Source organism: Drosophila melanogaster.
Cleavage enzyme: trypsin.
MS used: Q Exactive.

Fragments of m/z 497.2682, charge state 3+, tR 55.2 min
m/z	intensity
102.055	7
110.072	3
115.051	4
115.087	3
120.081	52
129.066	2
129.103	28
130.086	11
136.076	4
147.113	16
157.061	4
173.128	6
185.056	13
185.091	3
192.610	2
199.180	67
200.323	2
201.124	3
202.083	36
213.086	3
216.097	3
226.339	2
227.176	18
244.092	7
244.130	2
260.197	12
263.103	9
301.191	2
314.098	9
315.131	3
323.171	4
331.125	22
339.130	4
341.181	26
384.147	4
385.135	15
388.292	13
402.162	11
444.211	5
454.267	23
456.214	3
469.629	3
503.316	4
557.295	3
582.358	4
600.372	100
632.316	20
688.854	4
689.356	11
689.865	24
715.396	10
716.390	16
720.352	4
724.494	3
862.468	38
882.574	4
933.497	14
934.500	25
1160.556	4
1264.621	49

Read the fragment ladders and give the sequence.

Precursor: m/z 497.2682; charge: 3+; neutral mass: 1488.783 Da.

y ions, from the C-terminus, starting at water plus a proton (19.018):
y1 147.113: +128.095 = K
y2 260.197: +113.084 = L/I
y3 388.292: +128.095 = K
y4 503.316: +115.024 = D
y5 600.372: +97.056 = P
y6 715.396: +115.024 = D
y7 862.468: +147.072 = F
y8 933.497: +71.029 = A
From the final y ion to the whole peptide (MH+): 556.29 = an unread stretch

Beginning at a proton (1.007), read the b ions from the N-terminus:
b2 227.176: +226.169 = maybe L/I + L/I
b ion 557.295: +330.119 = an unread stretch

These singly charged ions give only part of the sequence: (226.169 Da)(330.119 Da)AFDPDKLK. L is written for L/I.

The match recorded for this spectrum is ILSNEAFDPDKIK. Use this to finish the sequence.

IL weighs 226.168, for the gap of 226.169.
SNE weighs 330.118, for the gap of 330.119.
Whole peptide: calculated 1488.782 Da, measured 1488.783.

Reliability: 99%
What each peak is: 102.055 E immonium, 120.081 F immonium, 129.103 y1-18, 130.086 y1-17, 147.113 y1, 173.128 LS-28 internal, 185.091 DP-28 internal, 199.180 a2, 201.124 LS internal, 202.083 SN internal, 213.086 DP internal, 216.097 NE-28 internal, 227.176 b2, 244.092 NE internal, 244.130 DK internal, 260.197 y2, 263.103 FD internal, 315.131 NEA internal, 331.125 SNE internal, 341.181 PDK internal, 388.292 y3, 402.162 SNEA internal, 444.211 LSNE internal, 454.267 PDKI internal, 503.316 y4, 557.295 b5, 582.358 y5-18, 600.372 y5, 632.316 y11(2+), 688.854 y12(2+), 715.396 y6, 862.468 y7, 933.497 y8